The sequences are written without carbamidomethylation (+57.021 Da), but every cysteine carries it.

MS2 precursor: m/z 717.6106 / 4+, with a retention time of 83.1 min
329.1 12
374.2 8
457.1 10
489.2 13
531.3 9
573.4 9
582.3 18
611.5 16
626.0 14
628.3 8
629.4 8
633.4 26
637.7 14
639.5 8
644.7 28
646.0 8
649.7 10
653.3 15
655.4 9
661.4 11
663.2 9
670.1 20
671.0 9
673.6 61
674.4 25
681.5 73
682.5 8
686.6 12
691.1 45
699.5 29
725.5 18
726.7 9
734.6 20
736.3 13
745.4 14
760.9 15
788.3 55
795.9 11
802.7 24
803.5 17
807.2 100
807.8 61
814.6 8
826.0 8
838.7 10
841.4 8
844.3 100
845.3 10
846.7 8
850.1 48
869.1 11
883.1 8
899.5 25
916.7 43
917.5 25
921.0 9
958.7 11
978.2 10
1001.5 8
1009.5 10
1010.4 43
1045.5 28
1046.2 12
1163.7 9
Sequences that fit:
* DGFQGCLASVDLN[Deamidated]GRLPDLINDALHR: possible
* DGFQGCLASVDLNGRLPDLINDALHR with an M+1 precursor: unlikely
* DGFQ[Deamidated]GCLASVDLNGRLPDLINDALHR: unlikely
Identified fragments, taking the likeliest candidate:
329.1 12 ?
374.2 8 ?
457.1 10 ?
489.2 13 ?
531.3 9 ?
573.4 9 ?
582.3 18 ?
611.5 16 y5
626.0 14 ?
628.3 8 ?
629.4 8 ?
633.4 26 ?
637.7 14 ?
639.5 8 ?
644.7 28 ?
646.0 8 ?
649.7 10 ?
653.3 15 ?
655.4 9 ?
661.4 11 ?
663.2 9 ?
670.1 20 ?
671.0 9 ?
673.6 61 ?
674.4 25 ?
681.5 73 ?
682.5 8 ?
686.6 12 ?
691.1 45 ?
699.5 29 ?
725.5 18 y6
726.7 9 ?
734.6 20 ?
736.3 13 ?
745.4 14 y13++
760.9 15 ?
788.3 55 ?
795.9 11 ?
802.7 24 ?
803.5 17 ?
807.2 100 ?
807.8 61 y22+++
814.6 8 ?
826.0 8 ?
838.7 10 ?
841.4 8 ?
844.3 100 ?
845.3 10 ?
846.7 8 ?
850.1 48 y23+++
869.1 11 ?
883.1 8 ?
899.5 25 ?
916.7 43 y16++
917.5 25 ?
921.0 9 ?
958.7 11 ?
978.2 10 ?
1001.5 8 ?
1009.5 10 ?
1010.4 43 y18++
1045.5 28 y19++
1046.2 12 ?
1163.7 9 y10

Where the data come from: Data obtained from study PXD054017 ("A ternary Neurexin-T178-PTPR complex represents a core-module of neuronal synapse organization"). Species listed for the study: Mus musculus and Rattus norvegicus. Sample details: material: brain membrane fraction; treatment: affinity purification with anti-NRX3; method: Orbitrap Elite, CID top10. Proteins were digested with trypsin. Expect fragment mass errors of up to 0.5 m/z.